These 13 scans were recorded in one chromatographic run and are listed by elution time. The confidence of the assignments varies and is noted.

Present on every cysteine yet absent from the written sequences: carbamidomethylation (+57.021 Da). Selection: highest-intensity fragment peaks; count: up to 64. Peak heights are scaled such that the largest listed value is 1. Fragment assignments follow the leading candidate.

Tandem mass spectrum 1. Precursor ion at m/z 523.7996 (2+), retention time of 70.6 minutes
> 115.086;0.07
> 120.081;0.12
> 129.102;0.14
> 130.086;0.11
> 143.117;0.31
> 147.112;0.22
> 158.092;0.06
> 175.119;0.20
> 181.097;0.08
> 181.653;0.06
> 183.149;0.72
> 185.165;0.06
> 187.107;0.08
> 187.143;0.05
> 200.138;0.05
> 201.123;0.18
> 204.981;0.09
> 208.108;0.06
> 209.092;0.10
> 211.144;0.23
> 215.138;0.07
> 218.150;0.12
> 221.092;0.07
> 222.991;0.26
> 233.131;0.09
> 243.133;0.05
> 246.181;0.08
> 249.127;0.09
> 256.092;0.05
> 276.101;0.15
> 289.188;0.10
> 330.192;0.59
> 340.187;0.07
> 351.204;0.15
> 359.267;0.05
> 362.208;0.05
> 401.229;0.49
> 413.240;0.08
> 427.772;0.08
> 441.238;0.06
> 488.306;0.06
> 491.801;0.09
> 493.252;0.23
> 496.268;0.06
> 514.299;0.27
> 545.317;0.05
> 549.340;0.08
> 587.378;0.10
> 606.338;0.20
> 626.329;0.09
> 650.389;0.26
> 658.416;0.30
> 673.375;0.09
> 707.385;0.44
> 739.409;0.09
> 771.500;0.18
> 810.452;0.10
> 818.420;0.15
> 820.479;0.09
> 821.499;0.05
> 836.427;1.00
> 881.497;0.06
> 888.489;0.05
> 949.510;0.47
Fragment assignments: y(1) at 147.11; y(2) at 246.18; y(3) at 359.27; y(4) at 488.31; y(5) at 587.38; y(6) at 658.42; y(7) at 771.50; b(3) at 276.10; y(1)-H2O at 129.10; y(1)-NH3 at 130.09; precursor-CH4SO++ at 491.80
Candidate: GAM(ox)IAVELVK 90%
Monoisotopic mass: 1045.5842 Da | Matched intensity: 14% | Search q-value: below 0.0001 | Protein: 4-aminobutyrate aminotransferase (gabT, P9WQ79)

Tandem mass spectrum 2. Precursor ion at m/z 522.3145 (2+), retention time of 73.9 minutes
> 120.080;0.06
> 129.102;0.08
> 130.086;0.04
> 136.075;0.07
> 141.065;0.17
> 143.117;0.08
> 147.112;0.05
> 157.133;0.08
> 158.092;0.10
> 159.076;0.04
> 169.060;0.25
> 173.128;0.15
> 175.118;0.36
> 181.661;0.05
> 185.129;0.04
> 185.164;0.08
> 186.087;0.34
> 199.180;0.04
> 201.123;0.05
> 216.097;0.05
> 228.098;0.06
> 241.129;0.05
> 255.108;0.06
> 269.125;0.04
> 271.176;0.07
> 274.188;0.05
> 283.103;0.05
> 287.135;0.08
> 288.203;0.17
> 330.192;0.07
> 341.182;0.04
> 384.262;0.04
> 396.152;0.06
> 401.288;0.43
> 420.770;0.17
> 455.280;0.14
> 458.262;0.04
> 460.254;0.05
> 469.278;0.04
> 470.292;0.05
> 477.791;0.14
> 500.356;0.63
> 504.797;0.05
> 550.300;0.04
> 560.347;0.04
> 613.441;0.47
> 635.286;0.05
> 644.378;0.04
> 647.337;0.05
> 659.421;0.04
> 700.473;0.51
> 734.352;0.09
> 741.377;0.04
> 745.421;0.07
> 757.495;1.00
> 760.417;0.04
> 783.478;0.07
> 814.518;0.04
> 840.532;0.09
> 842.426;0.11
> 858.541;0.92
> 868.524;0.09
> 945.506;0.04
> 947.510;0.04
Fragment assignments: y(1) at 175.12; y(2) at 288.20; y(3) at 401.29; y(4) at 500.36; y(5) at 613.44; y(6) at 700.47; y(7) at 757.50; y(8) at 858.54; b(2) at 186.09; b(3) at 287.14; y(2)-NH3 at 271.18; y(3)-NH3 at 384.26; y(8)-H2O at 840.53; y(8)-H2O++ at 420.77; y(9)-H2O++ at 477.79; b(2)-NH3 at 169.06; b(3)-H2O at 269.13; a(2) at 158.09; int(TG-H2O) at 141.07; int(TG) at 159.08; int(SL-CO) at 173.13; int(SL) at 201.12; int(NT) at 216.10
Candidate: ANTGSLVLLR 99%
Monoisotopic mass: 1042.6135 Da | Matched intensity: 73% | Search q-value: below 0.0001 | Protein: 2,3-bisphosphoglycerate-dependent phosphoglycerate mutase (gpmA, P9WIC9)

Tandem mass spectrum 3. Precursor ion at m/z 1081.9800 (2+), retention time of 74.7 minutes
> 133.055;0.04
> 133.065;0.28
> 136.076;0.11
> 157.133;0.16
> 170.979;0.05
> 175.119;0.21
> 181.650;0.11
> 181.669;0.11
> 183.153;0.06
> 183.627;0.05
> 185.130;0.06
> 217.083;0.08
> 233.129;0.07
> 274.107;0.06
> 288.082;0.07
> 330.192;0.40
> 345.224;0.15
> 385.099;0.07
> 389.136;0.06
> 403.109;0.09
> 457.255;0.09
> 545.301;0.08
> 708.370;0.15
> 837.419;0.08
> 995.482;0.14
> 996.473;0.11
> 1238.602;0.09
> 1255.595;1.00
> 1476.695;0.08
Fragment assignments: y(1) at 175.12; y(3) at 345.22; y(5) at 545.30; y(6) at 708.37; y(7) at 837.42; y(9) at 995.48; y(11) at 1255.60; b(2) at 185.13; a(2) at 157.13; int(DT) at 217.08; int(DDG) at 288.08; int(DDGD) at 403.11; immonium Y at 136.08
Candidate: AIDDGDTGYPYGTEYAEAVR 90%
Monoisotopic mass: 2161.9440 Da | Matched intensity: 58% | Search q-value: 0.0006 | Protein: Putative cystathionine beta-lyase (Rv2294, P9WQ83)

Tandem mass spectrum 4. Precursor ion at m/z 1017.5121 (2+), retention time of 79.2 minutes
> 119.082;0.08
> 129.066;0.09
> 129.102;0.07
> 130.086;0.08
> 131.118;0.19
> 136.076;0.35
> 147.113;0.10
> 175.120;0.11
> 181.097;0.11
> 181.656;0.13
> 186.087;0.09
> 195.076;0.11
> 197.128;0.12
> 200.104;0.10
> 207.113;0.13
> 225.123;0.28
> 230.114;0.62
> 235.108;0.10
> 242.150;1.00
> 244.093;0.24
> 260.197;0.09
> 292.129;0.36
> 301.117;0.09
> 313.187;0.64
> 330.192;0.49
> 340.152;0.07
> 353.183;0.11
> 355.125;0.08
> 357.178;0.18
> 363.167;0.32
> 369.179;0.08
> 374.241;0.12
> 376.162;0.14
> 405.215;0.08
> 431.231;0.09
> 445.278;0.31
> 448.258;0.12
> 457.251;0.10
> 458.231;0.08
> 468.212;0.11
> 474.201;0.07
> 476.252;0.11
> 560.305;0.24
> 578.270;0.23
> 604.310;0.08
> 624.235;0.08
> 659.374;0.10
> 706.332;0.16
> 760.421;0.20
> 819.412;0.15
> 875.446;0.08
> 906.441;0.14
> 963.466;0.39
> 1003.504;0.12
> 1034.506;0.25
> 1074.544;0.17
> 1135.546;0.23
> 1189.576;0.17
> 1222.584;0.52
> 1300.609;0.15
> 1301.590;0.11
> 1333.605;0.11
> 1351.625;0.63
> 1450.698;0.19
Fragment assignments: y(1) at 147.11; y(2) at 260.20; y(3) at 374.24; y(4) at 445.28; y(5) at 560.31; y(6) at 659.37; y(7) at 760.42; y(8) at 875.45; y(10) at 1003.50; y(11) at 1074.54; y(12) at 1189.58; b(2) at 242.15; b(3) at 313.19; b(4) at 476.25; b(5) at 604.31; y(1)-H2O at 129.10; y(1)-NH3 at 130.09; y(13)-NH3 at 1300.61; b(2)-NH3 at 225.12; a(4) at 448.26; int(AGA) at 200.10; int(DAG) at 244.09; int(DAN) at 301.12; int(LQD) at 357.18; int(QAY) at 363.17; int(YQL) at 405.22; immonium Y at 136.08
Candidate: LQAYQLQDAGADTVDANLK 99%
Monoisotopic mass: 2033.0065 Da | Matched intensity: 45% | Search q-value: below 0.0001 | Protein: Riboflavin biosynthesis protein RibBA (ribBA, P9WHF1)

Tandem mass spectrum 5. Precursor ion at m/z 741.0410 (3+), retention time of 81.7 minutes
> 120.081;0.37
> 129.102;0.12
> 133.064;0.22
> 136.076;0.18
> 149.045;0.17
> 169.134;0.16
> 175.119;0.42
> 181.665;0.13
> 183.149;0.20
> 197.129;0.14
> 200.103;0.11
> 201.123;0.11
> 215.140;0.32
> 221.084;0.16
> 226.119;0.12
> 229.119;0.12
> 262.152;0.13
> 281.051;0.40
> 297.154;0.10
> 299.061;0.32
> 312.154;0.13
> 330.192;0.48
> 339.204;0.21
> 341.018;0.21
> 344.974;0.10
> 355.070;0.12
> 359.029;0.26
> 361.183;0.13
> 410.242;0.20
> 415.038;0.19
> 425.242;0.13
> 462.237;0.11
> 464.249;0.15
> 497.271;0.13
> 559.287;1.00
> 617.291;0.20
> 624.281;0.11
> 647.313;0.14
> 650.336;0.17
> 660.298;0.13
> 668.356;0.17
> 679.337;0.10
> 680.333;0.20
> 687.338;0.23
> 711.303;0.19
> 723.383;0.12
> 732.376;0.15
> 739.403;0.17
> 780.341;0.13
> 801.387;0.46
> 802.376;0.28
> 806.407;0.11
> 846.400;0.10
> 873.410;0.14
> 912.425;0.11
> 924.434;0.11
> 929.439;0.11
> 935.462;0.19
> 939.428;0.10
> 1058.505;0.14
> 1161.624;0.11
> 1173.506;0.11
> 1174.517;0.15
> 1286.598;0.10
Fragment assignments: y(1) at 175.12; y(3) at 361.18; y(4) at 462.24; y(5) at 559.29; y(6) at 687.34; y(7) at 801.39; y(8) at 929.44; y(9) at 1058.51; y(10) at 1173.51; y(11) at 1286.60; b(6) at 668.36; b(7) at 739.40; y(8)-NH3 at 912.43; b(3)-H2O at 312.15; a(2) at 215.14; int(QAP) at 297.15; int(PIQ) at 339.20; int(PIQA) at 410.24; int(PVLD) at 425.24; y(10) isotope at 1174.52
Candidate: EISPIQAPVLDEQNQPTGER 99%
Monoisotopic mass: 2220.1022 Da | Matched intensity: 37% | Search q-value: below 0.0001 | Protein: Steroid 3-ketoacyl-CoA thiolase (fadA5, I6XHI4)

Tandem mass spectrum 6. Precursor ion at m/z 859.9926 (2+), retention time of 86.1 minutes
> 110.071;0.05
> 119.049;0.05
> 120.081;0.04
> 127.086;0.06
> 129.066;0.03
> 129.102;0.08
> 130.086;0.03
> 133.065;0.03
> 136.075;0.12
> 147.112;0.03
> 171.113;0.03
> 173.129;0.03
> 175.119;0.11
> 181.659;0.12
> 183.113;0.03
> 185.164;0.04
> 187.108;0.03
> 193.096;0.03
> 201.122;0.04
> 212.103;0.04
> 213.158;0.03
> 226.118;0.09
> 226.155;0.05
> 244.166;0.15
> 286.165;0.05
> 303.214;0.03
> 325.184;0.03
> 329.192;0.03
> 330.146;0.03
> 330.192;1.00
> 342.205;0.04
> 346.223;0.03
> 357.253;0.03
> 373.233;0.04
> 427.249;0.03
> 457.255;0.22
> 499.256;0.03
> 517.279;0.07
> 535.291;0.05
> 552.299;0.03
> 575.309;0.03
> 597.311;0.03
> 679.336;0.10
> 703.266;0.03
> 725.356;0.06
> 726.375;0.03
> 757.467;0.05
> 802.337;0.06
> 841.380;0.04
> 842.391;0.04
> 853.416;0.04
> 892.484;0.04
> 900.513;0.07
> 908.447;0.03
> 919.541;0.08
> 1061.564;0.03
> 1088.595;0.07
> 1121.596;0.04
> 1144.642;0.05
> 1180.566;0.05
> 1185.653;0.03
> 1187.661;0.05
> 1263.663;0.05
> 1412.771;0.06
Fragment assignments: y(1) at 147.11; y(2) at 244.17; y(3) at 357.25; y(12) at 1185.65; b(2) at 213.16; b(9) at 892.48; b(11) at 1121.60; b(13) at 1263.66; y(1)-H2O at 129.10; y(1)-NH3 at 130.09; y(2)-H2O at 226.16; b(11)-H2O++ at 552.30; a(2) at 185.16; immonium H at 110.07
Candidate: VLLAHTDAATQAAVLPK 90%
Monoisotopic mass: 1717.9727 Da | Matched intensity: 16% | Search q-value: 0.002 | Protein: Probable transcriptional regulatory protein (Rv2989, O53238)

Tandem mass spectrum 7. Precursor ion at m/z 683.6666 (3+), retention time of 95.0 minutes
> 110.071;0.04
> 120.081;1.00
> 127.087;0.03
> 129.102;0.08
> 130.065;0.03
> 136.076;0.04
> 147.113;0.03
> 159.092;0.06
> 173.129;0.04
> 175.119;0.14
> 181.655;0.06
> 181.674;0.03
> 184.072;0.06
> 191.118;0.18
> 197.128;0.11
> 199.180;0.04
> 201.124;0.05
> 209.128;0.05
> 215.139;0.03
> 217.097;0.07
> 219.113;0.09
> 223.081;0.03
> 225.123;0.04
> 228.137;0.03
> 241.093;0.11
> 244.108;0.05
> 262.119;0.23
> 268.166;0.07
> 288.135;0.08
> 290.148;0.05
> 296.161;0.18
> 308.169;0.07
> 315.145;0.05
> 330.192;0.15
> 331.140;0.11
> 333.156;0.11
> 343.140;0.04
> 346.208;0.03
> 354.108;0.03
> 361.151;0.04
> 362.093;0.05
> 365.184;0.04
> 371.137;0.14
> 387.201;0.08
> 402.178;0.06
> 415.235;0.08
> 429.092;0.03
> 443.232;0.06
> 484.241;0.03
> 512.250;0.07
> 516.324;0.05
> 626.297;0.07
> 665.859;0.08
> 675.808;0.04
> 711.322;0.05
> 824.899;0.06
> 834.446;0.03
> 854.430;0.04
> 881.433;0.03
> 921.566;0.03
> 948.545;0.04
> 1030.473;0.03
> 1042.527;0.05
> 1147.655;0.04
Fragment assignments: y(1) at 175.12; y(2) at 290.15; y(5)++ at 361.15; y(12)++ at 675.81; y(13)++ at 711.32; y(15)++ at 824.90; y(16)++ at 881.43; b(2) at 288.14; immonium W at 159.09
Candidate: WTINLATGAVTAECRDDR 90%
Monoisotopic mass: 2047.9745 Da | Matched intensity: 11% | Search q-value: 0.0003 | Protein: Carotenoid cleavage oxygenase (Rv0654, P9WPR5)

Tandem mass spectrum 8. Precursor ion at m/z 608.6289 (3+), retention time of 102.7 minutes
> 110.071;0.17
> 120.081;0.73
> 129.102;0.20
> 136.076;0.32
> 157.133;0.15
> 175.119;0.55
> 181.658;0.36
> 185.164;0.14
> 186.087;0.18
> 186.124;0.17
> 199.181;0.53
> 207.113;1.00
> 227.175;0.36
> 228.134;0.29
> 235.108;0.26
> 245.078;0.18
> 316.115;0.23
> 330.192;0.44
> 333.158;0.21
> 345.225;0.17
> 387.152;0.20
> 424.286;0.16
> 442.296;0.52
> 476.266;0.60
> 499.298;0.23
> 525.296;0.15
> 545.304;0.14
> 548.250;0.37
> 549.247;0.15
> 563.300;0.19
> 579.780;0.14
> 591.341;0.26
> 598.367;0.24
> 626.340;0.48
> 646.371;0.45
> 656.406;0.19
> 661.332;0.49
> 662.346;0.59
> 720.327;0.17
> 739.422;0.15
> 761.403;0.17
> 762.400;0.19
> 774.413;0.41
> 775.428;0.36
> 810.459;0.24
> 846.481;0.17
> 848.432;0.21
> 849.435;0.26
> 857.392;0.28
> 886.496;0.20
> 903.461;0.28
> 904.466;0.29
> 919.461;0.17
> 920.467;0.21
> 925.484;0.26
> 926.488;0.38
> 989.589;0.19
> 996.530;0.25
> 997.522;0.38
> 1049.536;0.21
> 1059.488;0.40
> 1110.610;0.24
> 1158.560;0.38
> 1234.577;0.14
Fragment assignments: y(1) at 175.12; y(5) at 720.33; y(6) at 857.39; y(8) at 1059.49; y(9) at 1158.56; y(9)++ at 579.78; b(2) at 235.11; b(5)-H2O at 549.25; b(8)-H2O at 848.43; a(2) at 207.11; int(FAN) at 333.16; immonium H at 110.07; immonium F at 120.08
Candidate: SFFANVVTTHTWEER 90%
Monoisotopic mass: 1822.8638 Da | Matched intensity: 25% | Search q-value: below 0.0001 | Protein: Biotin synthase (bioB, P9WPQ7)
Likely interfering peptide: GGLVDEAALADAITGGHVR, charge 3, m/z 607.99; its peaks: b(3) at 228.13; y(6) at 626.34; y(7) at 739.42; y(8) at 810.46; y(9) at 925.48; y(10) at 996.53

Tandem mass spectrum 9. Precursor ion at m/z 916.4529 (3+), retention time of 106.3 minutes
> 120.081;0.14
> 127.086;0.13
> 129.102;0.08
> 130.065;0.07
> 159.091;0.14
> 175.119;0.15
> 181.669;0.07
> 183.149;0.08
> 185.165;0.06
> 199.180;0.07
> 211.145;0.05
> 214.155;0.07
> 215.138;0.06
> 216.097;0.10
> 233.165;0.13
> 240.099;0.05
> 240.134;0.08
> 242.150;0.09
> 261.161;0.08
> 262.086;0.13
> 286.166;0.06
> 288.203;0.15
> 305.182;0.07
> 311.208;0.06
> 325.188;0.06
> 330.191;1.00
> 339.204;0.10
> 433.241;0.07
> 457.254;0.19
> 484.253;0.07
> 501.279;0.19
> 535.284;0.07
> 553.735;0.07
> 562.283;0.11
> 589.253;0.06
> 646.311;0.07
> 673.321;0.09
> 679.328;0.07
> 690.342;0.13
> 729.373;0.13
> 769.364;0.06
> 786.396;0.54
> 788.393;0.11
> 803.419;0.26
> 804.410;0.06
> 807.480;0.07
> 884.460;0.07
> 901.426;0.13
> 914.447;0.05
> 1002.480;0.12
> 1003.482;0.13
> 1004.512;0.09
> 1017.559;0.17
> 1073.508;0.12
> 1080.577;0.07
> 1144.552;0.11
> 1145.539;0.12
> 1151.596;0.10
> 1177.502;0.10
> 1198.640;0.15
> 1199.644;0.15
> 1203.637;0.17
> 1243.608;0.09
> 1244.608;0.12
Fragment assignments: y(1) at 175.12; b(12) at 1198.64; b(17)++ at 914.45; b(23)++ at 1243.61; y(12)-H2O++ at 673.32; b(19)-H2O++ at 1004.51; immonium W at 159.09; b(12) isotope at 1199.64
Candidate: SAQLAGEQLSRGWQSDLPTEPHPSR 60%; alternatively DLCRAKPVYEELPGWWEDISGAR 5%
Likely interfering peptide: NM(ox)ITGAAQMDGAILVVAATDGPMPQTR, charge 3, m/z 915.78; its peaks: b(2) at 262.09; y(4) at 501.28; y(6) at 729.37; y(7) at 786.40; y(8) at 901.43; y(10) at 1073.51; b(12) at 1177.50

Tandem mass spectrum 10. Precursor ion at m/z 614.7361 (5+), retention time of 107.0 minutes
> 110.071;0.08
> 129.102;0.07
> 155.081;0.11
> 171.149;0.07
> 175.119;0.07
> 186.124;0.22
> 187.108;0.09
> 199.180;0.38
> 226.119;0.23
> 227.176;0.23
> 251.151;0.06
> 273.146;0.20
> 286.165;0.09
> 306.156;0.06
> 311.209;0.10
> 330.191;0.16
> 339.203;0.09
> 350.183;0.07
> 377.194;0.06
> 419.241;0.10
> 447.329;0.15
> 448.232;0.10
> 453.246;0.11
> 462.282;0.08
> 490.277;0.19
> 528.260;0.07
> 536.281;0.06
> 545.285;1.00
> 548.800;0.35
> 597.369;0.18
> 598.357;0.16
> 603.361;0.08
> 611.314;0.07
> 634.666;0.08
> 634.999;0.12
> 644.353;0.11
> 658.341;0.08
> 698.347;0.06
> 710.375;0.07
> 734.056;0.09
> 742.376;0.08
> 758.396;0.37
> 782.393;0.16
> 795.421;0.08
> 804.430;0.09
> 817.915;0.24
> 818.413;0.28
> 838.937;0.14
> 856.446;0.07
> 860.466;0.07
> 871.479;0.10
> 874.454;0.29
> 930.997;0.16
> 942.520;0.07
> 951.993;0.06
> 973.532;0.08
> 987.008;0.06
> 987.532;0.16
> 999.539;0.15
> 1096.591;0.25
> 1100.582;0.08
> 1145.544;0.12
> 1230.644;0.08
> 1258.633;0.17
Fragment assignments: y(1) at 175.12; y(3) at 448.23; y(4) at 545.29; y(4)++ at 273.15; y(5) at 644.35; y(6) at 758.40; y(7) at 871.48; y(8) at 942.52; y(9) at 999.54; y(10) at 1096.59; y(10)++ at 548.80; y(19)+++ at 710.38; b(2) at 227.18; b(6) at 603.36; b(17)++ at 931.00; b(18)++ at 987.53; y(4)-NH3 at 528.26; b(9)-H2O++ at 462.28; a(2) at 199.18; int(PG) at 155.08; int(PQ) at 226.12; int(HL) at 251.15; int(PAH) at 306.16; int(LPQ) at 339.20; int(APAH) at 377.19; int(PAHL) at 419.24; int(PGAIN) at 453.25; immonium H at 110.07
Candidate: ILAPAHLPQEQSQRPGHIPGAINVPWSR 90%
Monoisotopic mass: 3068.6421 Da | Matched intensity: 54% | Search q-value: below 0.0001 | Protein: Putative thiosulfate sulfurtransferase (cysA1, P9WHF9)

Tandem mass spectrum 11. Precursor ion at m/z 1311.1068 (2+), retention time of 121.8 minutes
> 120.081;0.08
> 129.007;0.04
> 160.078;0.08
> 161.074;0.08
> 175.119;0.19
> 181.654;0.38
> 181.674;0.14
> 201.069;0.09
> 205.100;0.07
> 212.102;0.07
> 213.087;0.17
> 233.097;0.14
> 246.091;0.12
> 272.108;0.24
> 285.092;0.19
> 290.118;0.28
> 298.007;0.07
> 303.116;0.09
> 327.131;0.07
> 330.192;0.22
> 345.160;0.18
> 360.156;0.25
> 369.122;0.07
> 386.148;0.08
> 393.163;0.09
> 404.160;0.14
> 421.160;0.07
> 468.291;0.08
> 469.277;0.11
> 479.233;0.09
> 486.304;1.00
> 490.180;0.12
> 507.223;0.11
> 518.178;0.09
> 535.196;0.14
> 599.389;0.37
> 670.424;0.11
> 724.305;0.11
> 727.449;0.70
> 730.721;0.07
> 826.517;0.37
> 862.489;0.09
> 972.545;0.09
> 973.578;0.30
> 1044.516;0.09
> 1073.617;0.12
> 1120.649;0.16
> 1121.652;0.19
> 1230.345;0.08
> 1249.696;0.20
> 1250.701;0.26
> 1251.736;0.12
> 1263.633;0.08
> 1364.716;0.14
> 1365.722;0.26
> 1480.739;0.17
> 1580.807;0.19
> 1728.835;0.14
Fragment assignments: y(1) at 175.12; y(4) at 486.30; y(5) at 599.39; y(6) at 670.42; y(7) at 727.45; y(8) at 826.52; y(9) at 973.58; y(10) at 1120.65; y(11) at 1249.70; y(12) at 1364.72; y(14) at 1580.81; b(2) at 233.10; b(3) at 290.12; b(4) at 421.16; b(5) at 535.20; y(4)-H2O at 468.29; y(4)-NH3 at 469.28; b(3)-H2O at 272.11; b(5)-NH3 at 518.18; a(2) at 205.10; a(4) at 393.16; int(NP) at 212.10; int(PD) at 213.09; int(MN) at 246.09; int(GMN) at 303.12; int(NPD) at 327.13; int(PDF) at 360.16; int(TGMN) at 404.16; int(PDFF) at 507.22; immonium F at 120.08; y(10) isotope at 1121.65; y(11) isotope at 1250.70
Candidate: MTGMNPDFFTDDEFFVGALPTLR 99%
Monoisotopic mass: 2620.1978 Da | Matched intensity: 67% | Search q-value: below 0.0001 | Protein: Thioesterase TesA (tesA, P9WQD5)

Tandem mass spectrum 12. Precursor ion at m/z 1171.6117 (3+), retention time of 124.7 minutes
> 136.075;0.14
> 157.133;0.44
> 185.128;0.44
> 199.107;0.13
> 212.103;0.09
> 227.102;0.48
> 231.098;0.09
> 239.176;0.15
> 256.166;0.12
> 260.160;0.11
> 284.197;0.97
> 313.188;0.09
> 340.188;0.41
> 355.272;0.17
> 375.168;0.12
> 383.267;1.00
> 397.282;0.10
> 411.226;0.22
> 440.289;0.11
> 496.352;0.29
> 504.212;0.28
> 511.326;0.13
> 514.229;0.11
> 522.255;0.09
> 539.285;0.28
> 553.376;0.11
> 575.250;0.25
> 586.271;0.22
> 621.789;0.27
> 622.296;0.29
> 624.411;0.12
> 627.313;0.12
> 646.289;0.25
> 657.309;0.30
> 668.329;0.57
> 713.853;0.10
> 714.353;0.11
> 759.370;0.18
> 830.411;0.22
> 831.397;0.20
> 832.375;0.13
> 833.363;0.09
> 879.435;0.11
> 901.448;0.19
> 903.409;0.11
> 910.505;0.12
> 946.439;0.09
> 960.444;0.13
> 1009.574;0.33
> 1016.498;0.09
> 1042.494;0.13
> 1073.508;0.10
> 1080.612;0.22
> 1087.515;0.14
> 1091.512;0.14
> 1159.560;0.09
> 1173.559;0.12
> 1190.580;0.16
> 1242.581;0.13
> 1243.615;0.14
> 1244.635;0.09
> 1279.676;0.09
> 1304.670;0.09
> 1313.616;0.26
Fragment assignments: y(3) at 260.16; b(2) at 185.13; b(3) at 284.20; b(4) at 383.27; b(5) at 496.35; b(6) at 553.38; b(7) at 624.41; b(10) at 910.51; b(11) at 1009.57; b(12) at 1080.61; y(4)-H2O at 313.19; a(2) at 157.13; a(4) at 355.27; int(AAL) at 256.17; int(PEI) at 340.19; int(PNY) at 375.17; int(PEIA) at 411.23; int(EPNY) at 504.21; int(PEIAQ) at 539.29; int(PNYEA) at 575.25; int(PNYEAA) at 646.29; int(PEIAQE) at 668.33; immonium Y at 136.08
Candidate: AIVVIGADGNVAYTELVPEIAQEPNYEAALAALGA 90%
Monoisotopic mass: 3511.8086 Da | Matched intensity: 54% | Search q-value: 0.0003 | Protein: Thiol peroxidase (tpx, P9WG35)

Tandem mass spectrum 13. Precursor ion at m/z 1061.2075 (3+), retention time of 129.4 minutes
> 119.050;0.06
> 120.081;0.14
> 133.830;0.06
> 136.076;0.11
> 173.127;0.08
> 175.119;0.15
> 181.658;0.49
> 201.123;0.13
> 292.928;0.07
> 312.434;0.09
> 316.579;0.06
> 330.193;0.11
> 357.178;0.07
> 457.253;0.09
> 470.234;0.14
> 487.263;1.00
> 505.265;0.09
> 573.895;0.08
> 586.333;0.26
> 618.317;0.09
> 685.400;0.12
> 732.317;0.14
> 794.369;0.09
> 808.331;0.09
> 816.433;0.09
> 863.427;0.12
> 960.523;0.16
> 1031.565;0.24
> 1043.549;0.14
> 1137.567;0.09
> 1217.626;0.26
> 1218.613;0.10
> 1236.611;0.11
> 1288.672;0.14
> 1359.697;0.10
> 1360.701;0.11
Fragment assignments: y(1) at 175.12; y(4) at 487.26; y(5) at 586.33; y(6) at 685.40; y(8) at 960.52; y(9) at 1031.57; y(11) at 1217.63; y(12) at 1288.67; y(13) at 1359.70; b(2) at 201.12; b(8) at 863.43; y(4)-NH3 at 470.23; b(7)-H2O at 732.32; a(2) at 173.13; int(DQI) at 357.18; int(IVEY) at 505.27; immonium F at 120.08; immonium Y at 136.08; y(13) isotope at 1360.70
Candidate: TVEEYGAIVEYLVDQIAAGEAFQVVPSQR 90%
Monoisotopic mass: 3180.5979 Da | Matched intensity: 65% | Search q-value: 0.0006 | Protein: Anthranilate synthase component 1 (trpE, P9WFX3)

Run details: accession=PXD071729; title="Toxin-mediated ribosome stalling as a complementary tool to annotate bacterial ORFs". Origin (species): Mycobacterium tuberculosis H37Rv. Proteolytic enzyme: trypsin. Instrument = Orbitrap Eclipse.